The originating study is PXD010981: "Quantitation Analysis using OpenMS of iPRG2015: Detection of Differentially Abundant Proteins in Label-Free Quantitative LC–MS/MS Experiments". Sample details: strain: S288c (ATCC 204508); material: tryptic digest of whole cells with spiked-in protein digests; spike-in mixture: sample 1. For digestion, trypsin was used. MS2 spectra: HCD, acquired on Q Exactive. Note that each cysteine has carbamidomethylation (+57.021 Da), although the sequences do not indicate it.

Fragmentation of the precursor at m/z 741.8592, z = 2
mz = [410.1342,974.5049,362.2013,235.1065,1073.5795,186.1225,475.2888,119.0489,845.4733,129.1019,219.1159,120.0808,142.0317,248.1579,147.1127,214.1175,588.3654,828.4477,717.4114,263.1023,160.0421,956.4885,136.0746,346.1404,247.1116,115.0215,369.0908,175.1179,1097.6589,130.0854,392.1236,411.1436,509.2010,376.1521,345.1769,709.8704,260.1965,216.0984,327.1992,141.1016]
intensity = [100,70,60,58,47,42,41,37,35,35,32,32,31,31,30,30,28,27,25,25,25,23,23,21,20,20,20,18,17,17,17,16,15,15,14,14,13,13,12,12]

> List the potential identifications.
DFM[+15.9949]VEQELLNTK
Estimated probability: 99%
Other possibilities: nothing close

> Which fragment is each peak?
410.1342 [b3+]; 974.5049 [y8+]; 362.2013 [y3+]; 235.1065 [a2+]; 1073.5795 [y9+]; 475.2888 [y4+]; 845.4733 [y7+]; 129.1019 [y1-H2O+]; 219.1159 [M[+15.9949]V-CO internal]; 120.0808 [immonium F]; 248.1579 [y2+]; 147.1127 [y1+]; 588.3654 [y5+]; 828.4477 [y7-NH3+]; 717.4114 [y6+]; 263.1023 [b2+]; 956.4885 [y8-H2O+]; 346.1404 [b3-CH4SO+]; 247.1116 [M[+15.9949]V internal]; 130.0854 [y1-NH3+]; 392.1236 [b3-H2O+]; 509.2010 [b4+]; 376.1521 [M[+15.9949]VE internal]; 345.1769 [y3-NH3+]; 216.0984 [NT internal]